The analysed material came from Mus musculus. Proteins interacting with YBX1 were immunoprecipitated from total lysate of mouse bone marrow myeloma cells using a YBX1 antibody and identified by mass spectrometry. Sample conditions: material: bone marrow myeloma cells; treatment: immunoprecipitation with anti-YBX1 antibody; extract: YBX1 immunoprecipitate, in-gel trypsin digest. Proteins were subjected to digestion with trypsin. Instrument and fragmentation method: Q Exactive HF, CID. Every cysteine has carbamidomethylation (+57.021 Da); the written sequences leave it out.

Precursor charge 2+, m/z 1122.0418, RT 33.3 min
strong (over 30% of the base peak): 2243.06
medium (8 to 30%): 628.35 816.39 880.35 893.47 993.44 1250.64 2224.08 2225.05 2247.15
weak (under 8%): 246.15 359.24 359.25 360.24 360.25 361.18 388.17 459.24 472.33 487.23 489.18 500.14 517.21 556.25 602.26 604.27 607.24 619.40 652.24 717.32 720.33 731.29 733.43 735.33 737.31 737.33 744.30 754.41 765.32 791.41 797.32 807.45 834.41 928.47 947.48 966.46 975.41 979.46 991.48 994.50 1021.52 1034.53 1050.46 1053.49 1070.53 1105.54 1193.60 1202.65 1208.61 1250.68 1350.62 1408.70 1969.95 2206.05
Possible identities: {"ICNVDYDIGATQCNFILAR": 0.99}
Molecular formula: C96H151N27O31S2; Explained intensity: 59%; From protein: Adipocyte enhancer-binding protein 1 (Aebp1, Q640N1); Protein positions: 957-975; Order taken from the database: I1-C2, A10-T11, A18-R19
Peak labels: 246.15: y(2) | 359.24: y(3) | 388.17: b(3) | 459.24: a(4) | 472.33: y(4) | 487.23: b(4) | 489.18: internal-CNVD | 602.26: b(5) | 619.40: y(5) | 733.43: y(6) | 737.33: a(6) | 765.32: b(6) | 880.35: b(7) | 893.47: y(7) | 928.47: y(16)++ | 993.44: b(8) | 1021.52: y(8) | 1050.46: b(9) | 1105.54: y(9)-NH3 | 1193.60: y(10) | 1250.64: y(11) | 1350.62: b(12) | 1969.95: y(17) | 2243.06: precursor